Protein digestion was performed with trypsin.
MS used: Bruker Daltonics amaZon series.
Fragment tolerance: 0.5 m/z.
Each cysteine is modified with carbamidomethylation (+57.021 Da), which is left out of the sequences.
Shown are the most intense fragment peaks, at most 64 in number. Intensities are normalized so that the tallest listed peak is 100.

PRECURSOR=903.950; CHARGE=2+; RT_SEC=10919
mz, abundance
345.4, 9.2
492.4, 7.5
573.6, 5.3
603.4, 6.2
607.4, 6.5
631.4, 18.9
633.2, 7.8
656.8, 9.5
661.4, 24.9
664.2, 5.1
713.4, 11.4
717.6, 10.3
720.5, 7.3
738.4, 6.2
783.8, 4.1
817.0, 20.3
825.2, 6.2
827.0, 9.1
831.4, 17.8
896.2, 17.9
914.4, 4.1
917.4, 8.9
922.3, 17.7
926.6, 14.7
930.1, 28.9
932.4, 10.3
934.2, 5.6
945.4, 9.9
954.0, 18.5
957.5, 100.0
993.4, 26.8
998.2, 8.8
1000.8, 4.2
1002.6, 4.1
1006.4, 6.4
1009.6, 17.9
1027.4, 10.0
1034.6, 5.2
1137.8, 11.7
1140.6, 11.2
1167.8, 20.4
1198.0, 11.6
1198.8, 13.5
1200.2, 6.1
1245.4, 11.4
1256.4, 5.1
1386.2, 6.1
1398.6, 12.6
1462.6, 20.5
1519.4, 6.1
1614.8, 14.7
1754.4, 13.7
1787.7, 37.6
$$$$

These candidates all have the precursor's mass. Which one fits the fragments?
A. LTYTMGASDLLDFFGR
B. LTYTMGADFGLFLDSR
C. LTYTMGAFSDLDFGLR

C (LTYTMGAFSDLDFGLR). Tally of matched b and y ions: 4 for A, 5 for B and 11 for C.

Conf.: 99%
Fragment matches: 345.4 -> y3, 492.4 -> y4, 607.4 -> y5, 738.4 -> b7, 922.3 -> y8, 1140.6 -> y10, 1462.6 -> b13, 1614.8 -> b15-H2O